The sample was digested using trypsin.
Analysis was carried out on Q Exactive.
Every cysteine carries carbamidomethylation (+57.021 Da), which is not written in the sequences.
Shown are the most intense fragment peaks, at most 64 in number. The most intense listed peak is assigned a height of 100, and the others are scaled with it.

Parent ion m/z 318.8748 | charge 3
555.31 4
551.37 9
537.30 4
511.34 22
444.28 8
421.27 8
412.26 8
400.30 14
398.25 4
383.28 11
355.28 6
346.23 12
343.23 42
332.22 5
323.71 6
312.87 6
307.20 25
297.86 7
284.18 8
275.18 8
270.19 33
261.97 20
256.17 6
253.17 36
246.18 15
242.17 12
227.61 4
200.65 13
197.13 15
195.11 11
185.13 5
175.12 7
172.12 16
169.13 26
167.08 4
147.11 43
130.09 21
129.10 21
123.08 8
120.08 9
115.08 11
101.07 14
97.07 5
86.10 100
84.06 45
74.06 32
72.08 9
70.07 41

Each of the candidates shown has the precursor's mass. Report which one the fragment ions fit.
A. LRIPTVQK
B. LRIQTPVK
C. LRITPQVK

Candidate B: LRIQTPVK. Per candidate, the matched b and y ions number 5 for A, 11 for B and 6 for C.

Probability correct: 0.99
Assignments: 86.10 [imm(L/I)] | 147.11 [y1] | 343.23 [y3] | 70.07 [imm(P)] | 253.17 [b2-NH3] | 270.19 [b2] | 74.06 [y1++] | 169.13 [int. PV-CO] | 511.34 [b4] | 130.09 [y1-NH3] | 129.10 [y1-H2O] | 172.12 [y3++] | 197.13 [int. PV] | 246.18 [y2] | 383.28 [b3] | 72.08 [imm(V)] | 444.28 [y4] | 421.27 [y7++] | 412.26 [y7-H2O++] | 256.17 [b4++] | 355.28 [a3] | 312.87 [prec-H2O+++] | 398.25 [int. RIQ] | 555.31 [y5-NH3]